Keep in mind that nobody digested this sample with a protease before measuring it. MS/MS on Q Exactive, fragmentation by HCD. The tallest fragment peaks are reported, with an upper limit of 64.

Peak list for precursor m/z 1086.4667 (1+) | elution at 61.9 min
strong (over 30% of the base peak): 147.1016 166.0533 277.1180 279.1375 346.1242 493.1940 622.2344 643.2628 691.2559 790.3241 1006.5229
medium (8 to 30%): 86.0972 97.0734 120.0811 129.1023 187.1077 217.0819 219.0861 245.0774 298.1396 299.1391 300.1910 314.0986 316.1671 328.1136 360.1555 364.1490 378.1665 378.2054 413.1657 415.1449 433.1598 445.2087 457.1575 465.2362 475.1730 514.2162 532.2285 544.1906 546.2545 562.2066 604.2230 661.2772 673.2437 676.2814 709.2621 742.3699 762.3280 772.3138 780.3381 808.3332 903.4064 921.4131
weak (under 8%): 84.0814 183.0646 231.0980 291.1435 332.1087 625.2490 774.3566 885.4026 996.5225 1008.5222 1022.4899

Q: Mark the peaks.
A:
| m/z | ion |
|---|---|
| 166.0533 | y1 |
| 279.1375 | y2 |
| 378.2054 | y3 |
| 465.2362 | y4 |
| 277.1180 | b2 |
| 378.1665 | b3 |
| 493.1940 | b4 |
| 622.2344 | b5 |
| 709.2621 | b6 |
| 808.3332 | b7 |
| 921.4131 | b8 |
| 604.2230 | b5-H2O |
| 691.2559 | b6-H2O |
| 790.3241 | b7-H2O |
| 903.4064 | b8-H2O |
| 780.3381 | a7 |
| 187.1077 | int(SV) |
| 217.0819 | int(TD) |
| 231.0980 | int(ET) |
| 245.0774 | int(DE) |
| 300.1910 | int(SVL) |
| 314.0986 | int(DES-H2O) |
| 328.1136 | int(ETD-H2O) |
| 332.1087 | int(DES) |
| 346.1242 | int(ETD) |
| 86.0972 | L/I immonium |
| 120.0811 | F immonium |

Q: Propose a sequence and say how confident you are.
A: FETDESVLM[Oxidation]
Chance of being right: 0.99

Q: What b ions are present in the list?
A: b2, b3, b4, b5, b6, b7 and b8.